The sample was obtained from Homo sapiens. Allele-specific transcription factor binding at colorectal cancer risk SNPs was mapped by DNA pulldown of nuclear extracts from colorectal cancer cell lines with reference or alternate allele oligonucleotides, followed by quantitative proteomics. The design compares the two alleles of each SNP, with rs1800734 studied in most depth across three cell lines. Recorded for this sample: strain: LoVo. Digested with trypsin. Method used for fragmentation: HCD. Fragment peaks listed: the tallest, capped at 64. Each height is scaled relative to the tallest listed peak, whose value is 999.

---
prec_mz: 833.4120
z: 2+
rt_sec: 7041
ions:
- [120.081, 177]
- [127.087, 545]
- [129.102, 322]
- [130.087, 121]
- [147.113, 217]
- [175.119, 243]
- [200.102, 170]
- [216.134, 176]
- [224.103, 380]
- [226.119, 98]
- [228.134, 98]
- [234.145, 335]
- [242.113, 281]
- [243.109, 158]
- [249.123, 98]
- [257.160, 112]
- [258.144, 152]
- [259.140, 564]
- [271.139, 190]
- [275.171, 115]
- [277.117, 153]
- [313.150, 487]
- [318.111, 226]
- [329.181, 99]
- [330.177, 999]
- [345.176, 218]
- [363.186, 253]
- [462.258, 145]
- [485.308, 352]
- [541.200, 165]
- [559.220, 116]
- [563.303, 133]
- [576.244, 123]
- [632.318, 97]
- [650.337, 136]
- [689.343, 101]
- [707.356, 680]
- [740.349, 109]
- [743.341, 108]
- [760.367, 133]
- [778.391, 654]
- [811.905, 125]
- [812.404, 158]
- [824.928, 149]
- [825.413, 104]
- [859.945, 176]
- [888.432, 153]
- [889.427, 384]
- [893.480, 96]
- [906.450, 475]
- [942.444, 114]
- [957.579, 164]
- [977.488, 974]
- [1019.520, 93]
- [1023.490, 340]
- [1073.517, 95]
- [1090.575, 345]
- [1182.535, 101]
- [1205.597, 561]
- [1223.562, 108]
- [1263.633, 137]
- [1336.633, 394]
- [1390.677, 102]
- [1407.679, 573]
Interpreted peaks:
147.11: y1
234.15: y2
363.19: y3
462.26: y4
563.30: y5
650.34: y6
707.36: y7
778.39: y8
906.45: y9
977.49: y10
1090.58: y11
1205.60: y12
1336.63: y13
1407.68: y14
259.14: b2
330.18: b3
576.24: b5
760.37: b7
888.43: b8
129.10: y1-18
130.09: y1-17
216.13: y2-18
345.18: y3-18
632.32: y6-18
689.34: y7-18
889.43: y9-17
242.11: b2-17
313.15: b3-17
559.22: b5-17
743.34: b7-17
942.44: b9-17
200.10: internal-AQ
271.14: internal-AQA
318.11: internal-AMD
Proposed peptide: (carb)-SKAMDLAQAGSTVESK (0.99)
Modifications: carbamylation on the N-terminus; Molecular formula: C67H116N20O27S; Mass error: +3.3 ppm; Intensity explained: 69%; Bonds covered: 14 of 15; Source protein: RRP12-like protein (RRP12, Q5JTH9); Location: 598-613; Organism: Homo sapiens; Observed mass: 1664.809 Da; Residues whose order the peaks leave open: S1-K2